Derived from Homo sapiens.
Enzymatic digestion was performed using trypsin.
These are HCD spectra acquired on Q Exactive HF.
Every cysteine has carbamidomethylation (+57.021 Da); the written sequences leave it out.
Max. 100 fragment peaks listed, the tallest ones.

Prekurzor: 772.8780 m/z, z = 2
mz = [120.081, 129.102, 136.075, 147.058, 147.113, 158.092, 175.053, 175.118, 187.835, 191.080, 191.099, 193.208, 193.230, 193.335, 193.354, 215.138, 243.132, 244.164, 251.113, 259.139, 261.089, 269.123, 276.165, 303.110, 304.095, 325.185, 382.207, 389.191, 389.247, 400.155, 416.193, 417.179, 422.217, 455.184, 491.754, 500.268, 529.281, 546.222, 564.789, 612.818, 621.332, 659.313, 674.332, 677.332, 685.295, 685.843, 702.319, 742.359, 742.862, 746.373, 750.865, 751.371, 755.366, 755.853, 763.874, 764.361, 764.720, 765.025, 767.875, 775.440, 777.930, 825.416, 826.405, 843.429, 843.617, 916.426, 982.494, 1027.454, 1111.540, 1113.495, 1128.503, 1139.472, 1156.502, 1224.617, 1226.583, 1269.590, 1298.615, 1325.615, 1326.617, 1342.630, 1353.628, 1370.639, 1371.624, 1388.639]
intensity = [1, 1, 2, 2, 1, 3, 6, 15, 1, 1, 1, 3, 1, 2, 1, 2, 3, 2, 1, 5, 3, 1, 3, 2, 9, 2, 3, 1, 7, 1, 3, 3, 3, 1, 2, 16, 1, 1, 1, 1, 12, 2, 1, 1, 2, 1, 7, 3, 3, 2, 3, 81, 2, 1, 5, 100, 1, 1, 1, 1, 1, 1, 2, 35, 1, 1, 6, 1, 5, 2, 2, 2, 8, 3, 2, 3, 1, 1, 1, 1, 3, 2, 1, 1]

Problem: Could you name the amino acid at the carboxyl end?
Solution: Residue: arginine (R).

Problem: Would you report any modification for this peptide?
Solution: Affirmative: carbamylation on the N-terminus.

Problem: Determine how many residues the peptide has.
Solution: Residue count: 13.

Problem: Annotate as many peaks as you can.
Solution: 175.12 -> y1, 276.17 -> y2, 389.25 -> y3, 746.37 -> y7, 843.43 -> y8, 422.22 -> y8^2+, 500.27 -> y9^2+, 564.79 -> y10^2+, 621.33 -> y11^2+, 685.84 -> y12^2+, 175.05 -> b1, 304.10 -> b2, 417.18 -> b3, 546.22 -> b4, 702.32 -> b5, 1027.45 -> b9, 1156.50 -> b10, 1269.59 -> b11, 1370.64 -> b12, 158.09 -> y1-NH3, 259.14 -> y2-NH3, 825.42 -> y8-H2O, 826.41 -> y8-NH3, 982.49 -> y9-NH3, 491.75 -> y9-NH3^2+, 1111.54 -> y10-NH3, 1224.62 -> y11-NH3, 612.82 -> y11-NH3^2+, 677.33 -> y12-NH3^2+, 685.30 -> b5-NH3, 1139.47 -> b10-NH3, 147.06 -> a1, 1128.50 -> a10, 1342.63 -> a12, 763.87 -> precursor-H2O^2+, 764.36 -> precursor-NH3^2+, 215.14 -> internal-IT, 243.13 -> internal-EL, 455.18 -> internal-PGGNE

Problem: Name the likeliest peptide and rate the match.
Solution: (carb)-MELERPGGNEITR [strong, 90%]

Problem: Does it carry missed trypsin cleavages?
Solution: Count: 0.

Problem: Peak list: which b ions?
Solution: b1, b2, b3, b4, b5, b9, b10, b11 and b12.

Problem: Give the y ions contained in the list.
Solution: y1, y2, y3, y7, y8, y9, y10, y11 and y12.